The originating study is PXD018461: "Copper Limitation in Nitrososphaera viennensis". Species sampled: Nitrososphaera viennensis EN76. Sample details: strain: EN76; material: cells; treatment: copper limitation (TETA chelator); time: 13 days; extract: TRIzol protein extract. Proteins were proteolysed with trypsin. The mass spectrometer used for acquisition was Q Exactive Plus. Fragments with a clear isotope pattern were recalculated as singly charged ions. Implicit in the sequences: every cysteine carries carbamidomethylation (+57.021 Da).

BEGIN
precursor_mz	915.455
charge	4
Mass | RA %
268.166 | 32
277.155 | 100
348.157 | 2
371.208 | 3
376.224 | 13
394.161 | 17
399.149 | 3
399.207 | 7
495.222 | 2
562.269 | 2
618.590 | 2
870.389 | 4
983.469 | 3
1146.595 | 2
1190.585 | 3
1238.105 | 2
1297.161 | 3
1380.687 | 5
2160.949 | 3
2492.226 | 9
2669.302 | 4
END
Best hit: IYVPSYFFNNLSVVDGKHDNIMTVIPIGMYPD
How sure: tentative, 60%
Peak assignments:
m/z 268.166: int(PIG)
m/z 277.155: b2
m/z 348.157: int(PSY)
m/z 376.224: b3
m/z 394.161: y3
m/z 399.207: int(PIGM)
m/z 495.222: int(PSYF)
m/z 562.269: int(PIGMY)